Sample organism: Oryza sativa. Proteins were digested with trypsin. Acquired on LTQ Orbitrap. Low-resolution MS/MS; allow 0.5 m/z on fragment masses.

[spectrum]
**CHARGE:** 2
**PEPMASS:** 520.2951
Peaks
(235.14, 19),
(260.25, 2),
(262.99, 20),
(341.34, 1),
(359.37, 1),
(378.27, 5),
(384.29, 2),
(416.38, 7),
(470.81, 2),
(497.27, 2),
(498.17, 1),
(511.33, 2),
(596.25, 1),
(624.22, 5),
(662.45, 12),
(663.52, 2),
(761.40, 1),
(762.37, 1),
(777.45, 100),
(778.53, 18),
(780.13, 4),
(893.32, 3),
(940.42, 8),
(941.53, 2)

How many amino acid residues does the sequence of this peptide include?
The peptide has 9 residues.

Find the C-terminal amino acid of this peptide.
Lysine, K.

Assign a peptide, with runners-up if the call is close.
VYDFVGVLK
Certainty: 0.99
Other candidates: none close

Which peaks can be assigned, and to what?
235.14 = a2+, 260.25 = y2+, 262.99 = b2+, 378.27 = b3+, 416.38 = y4+, 470.81 = y8++, 624.22 = b5+, 662.45 = y6+, 663.52 = y6+ M+1, 777.45 = y7+, 778.53 = y7+ M+1, 893.32 = b8+, 940.42 = y8+, 941.53 = y8+ M+1

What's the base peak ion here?
Ion y7+ is the peak at m/z 777.45: the last 7 residues (DFVGVLK), charge 1+.

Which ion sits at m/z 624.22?
m/z 624.22: b5+, the first 5 residues (VYDFV), charge 1+.

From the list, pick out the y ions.
y2, y4, y6, y7 and y8.

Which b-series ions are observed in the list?
b2, b3, b5 and b8.